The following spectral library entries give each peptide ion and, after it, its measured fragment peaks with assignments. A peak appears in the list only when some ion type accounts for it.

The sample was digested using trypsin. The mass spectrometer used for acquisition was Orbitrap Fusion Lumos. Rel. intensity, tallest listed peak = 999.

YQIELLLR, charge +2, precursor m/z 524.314
136.075/602 [imm Y]
175.119/73 [y1+]
227.175/10 [internal LL]
243.133/25 [internal IE]
264.133/23 [a2+]
271.176/23 [y2-NH3+]
275.102/107 [b2-NH3+]
288.202/42 [y2+]
292.129/329 [b2+]
356.217/43 [internal IEL]
384.262/12 [y3-NH3+]
401.286/66 [y3+]
405.210/19 [b3+]
469.303/16 [internal IELL]
514.370/162 [y4+]
625.399/33 [y5-H2O+]
643.412/382 [y5+]
756.496/999 [y6+]
866.544/122 [y7-H2O+]
867.528/248 [y7-NH3+]
884.554/94 [y7+]
Posterior probability: 99%

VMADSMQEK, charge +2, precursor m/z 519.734
104.053/78 [imm M]
203.121/750 [a2+]
231.116/172 [b2+]
386.203/61 [y3-H2O+]
387.188/87 [y3-NH3+]
404.214/83 [y3+]
535.255/62 [y4+]
622.285/287 [y5+]
737.312/251 [y6+]
808.349/999 [y7+]
939.389/330 [y8+]
Posterior probability: 99%

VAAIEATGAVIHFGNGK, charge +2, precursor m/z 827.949
110.071/275 [imm H]
129.102/287 [y1-H2O+]
143.118/241 [a2+]
157.133/401 [internal AI-CO]
171.113/725 [b2+]
185.128/127 [internal AI]
201.086/63 [internal EA]
204.134/62 [y2+]
215.138/67 [internal IE-CO]
230.113/64 [internal ATG]
242.149/999 [b3+]
243.134/111 [internal IE]
256.165/59 [internal AAI]
285.132/72 [internal HF]
301.151/67 [y3-NH3+]
314.169/135 [internal AIE]
327.238/183 [a4+]
350.220/61 [internal VIH]
355.236/67 [b4+]
375.198/147 [y4+]
385.209/143 [internal AAIE]
505.235/72 [y5-NH3+]
522.268/461 [y5+]
659.324/737 [y6+]
726.393/63 [b15++]
755.392/70 [y7-NH3+]
772.411/318 [y7+]
871.481/182 [y8+]
942.509/88 [y9+]
999.540/386 [y10+]
1100.584/428 [y11+]
1154.585/70 [y12-NH3+]
1171.620/409 [y12+]
1282.655/159 [y13-H2O+]
1283.625/77 [y13-NH3+]
1300.663/388 [y13+]
Posterior probability: 99%

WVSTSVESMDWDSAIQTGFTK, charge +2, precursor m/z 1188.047
120.081/70 [imm F]
129.102/71 [y1-H2O+]
147.113/69 [y1+]
159.091/464 [imm W]
159.113/61 [internal VS-CO]
171.076/86 [internal ST-H2O]
187.107/85 [internal VS]
189.087/55 [internal ST]
230.149/55 [y2-H2O+]
248.160/199 [y2+]
258.160/999 [a2+]
286.154/441 [b2+]
302.114/52 [internal DW]
306.143/63 [internal TGF]
316.152/76 [internal SVE]
355.176/165 [b3-H2O+]
373.187/167 [b3+]
375.187/62 [internal VSTS]
395.228/108 [y3+]
452.250/358 [y4+]
456.228/73 [b4-H2O+]
543.254/128 [b5-H2O+]
553.298/564 [y5+]
663.345/146 [y6-H2O+]
664.331/389 [y6-NH3+]
681.356/546 [y6+]
794.440/360 [y7+]
865.479/189 [y8+]
934.492/51 [y9-H2O+]
952.507/441 [y9+]
1067.534/322 [y10+]
1253.613/365 [y11+]
1368.637/281 [y12+]
1499.673/158 [y13+]
1568.688/52 [y14-H2O+]
1586.709/268 [y14+]
1715.762/150 [y15+]
Posterior probability: 99%